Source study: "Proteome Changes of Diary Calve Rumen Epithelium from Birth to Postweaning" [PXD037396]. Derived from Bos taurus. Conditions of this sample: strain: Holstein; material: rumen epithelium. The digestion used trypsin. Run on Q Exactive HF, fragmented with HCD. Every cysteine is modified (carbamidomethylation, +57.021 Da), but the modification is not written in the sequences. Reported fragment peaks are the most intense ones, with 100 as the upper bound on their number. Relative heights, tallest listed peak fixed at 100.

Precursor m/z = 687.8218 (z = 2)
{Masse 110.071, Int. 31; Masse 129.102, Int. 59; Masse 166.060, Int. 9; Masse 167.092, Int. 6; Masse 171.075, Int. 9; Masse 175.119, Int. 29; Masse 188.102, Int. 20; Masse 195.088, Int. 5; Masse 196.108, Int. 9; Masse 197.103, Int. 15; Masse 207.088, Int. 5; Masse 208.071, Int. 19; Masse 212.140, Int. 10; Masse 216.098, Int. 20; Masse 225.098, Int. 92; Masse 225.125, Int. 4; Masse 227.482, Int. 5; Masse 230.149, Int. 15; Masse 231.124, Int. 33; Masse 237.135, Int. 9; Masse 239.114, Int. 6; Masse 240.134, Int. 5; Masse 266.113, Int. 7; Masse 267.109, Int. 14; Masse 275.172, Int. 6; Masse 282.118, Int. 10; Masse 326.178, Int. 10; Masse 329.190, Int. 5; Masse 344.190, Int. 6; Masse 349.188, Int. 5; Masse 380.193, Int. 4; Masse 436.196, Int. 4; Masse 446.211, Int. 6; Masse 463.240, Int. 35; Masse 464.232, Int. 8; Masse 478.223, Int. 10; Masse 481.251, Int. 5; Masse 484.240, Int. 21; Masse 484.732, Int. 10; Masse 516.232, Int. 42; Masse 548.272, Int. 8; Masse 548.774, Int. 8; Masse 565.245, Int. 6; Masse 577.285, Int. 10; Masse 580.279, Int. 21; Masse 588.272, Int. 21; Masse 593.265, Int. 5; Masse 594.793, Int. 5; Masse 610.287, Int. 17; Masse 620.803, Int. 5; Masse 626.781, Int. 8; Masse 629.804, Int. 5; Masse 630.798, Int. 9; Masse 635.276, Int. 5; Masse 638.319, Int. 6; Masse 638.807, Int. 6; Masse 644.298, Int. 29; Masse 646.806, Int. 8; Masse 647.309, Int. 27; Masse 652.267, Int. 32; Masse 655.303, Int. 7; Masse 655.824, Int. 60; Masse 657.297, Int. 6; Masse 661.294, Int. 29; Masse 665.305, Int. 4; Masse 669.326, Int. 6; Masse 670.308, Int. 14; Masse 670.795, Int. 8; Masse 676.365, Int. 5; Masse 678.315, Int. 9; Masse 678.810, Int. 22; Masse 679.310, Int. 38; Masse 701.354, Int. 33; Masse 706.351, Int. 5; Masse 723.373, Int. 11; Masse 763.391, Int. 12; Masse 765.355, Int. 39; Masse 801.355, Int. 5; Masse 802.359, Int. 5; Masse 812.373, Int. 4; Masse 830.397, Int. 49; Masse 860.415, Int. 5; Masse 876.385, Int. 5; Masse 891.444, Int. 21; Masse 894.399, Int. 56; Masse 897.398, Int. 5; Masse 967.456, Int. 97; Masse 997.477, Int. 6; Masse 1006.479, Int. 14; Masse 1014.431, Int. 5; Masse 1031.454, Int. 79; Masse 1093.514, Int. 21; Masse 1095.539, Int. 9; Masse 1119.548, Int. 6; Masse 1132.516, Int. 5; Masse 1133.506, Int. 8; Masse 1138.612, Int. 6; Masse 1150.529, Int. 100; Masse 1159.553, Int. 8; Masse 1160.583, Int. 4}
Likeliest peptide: SHGSDQSVVSSER
Posterior probability: 0.90
Molecular formula: C53H87N19O24; Theoretical neutral mass: 1373.6171 Da; Error: +8.7 ppm; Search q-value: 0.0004; From protein: Thymopoietin (TMPO, F1MCA8); Protein positions: 341-353; Protein's organism: Bos taurus; Observed mass: 1373.629 Da
Identified fragments: Imm-H 110.07, y1 175.12, a2 197.10, b2-18 207.09, b2 225.10, b3 282.12, y4 478.22, y5 577.29, y12^2 644.30, y6 676.37, precursor-18^2 678.81, precursor-17^2 679.31, y7 763.39, y8 891.44, b9 897.40, y9 1006.48, y10 1093.51, y11-18 1132.52, y11-17 1133.51, y11 1150.53
Likely also present: NTKHEISEM[Oxidation]NR, charge 2, m/z 687.83; its peaks: b2 216.10, b3 344.19, y3 436.20, b4 481.25, y5 652.27, b6 723.37, y6 765.36, y7 894.40, y8 1031.45, y9 1159.55